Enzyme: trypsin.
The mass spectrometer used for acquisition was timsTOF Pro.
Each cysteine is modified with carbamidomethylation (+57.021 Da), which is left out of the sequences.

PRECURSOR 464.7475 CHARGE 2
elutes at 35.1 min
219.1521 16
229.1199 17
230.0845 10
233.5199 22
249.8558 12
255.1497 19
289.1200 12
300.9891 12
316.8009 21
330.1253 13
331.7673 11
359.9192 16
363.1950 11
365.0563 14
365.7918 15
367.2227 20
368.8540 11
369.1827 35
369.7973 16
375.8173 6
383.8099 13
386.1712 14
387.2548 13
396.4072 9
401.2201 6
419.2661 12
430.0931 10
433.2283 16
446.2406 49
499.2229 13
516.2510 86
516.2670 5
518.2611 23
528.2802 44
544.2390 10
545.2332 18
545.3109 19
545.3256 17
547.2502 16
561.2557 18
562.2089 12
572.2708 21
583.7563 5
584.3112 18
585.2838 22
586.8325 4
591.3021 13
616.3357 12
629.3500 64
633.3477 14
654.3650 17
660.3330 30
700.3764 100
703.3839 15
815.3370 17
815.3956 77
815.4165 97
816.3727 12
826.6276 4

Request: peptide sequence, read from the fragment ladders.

For the precursor at m/z 464.7475 in charge state 2+, the neutral mass is 927.480 Da.

y ions in order from the C-terminus, measured from water plus a proton (19.018):
y2 255.1497: +236.1319 = perhaps H + V (order unknown)
y3 369.1827: +114.0330 = N
y4 516.2510: +147.0683 = F
y5 629.3500: +113.0990 = L/I
y6 700.3764: +71.0264 = A
y7 815.3956: +115.0192 = D
From the final y ion to the full peptide (MH+): 113.09 = L/I

What the steps support is LDALFN[236.1319 Da]; they leave the rest open. Read L as L or I.

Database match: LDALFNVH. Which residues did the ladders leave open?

236.1319 Da is VH, whose residues add up to 236.127.
Total: 927.481 Da calculated, 927.480 Da from the precursor.

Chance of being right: 0.99
Matched peaks:
229.1199	b2+
255.1497	y2+
369.1827	y3+
446.2406	ALFN internal
499.2229	y4-NH3+
516.2510	y4+
629.3500	y5+
700.3764	y6+
815.3956	y7+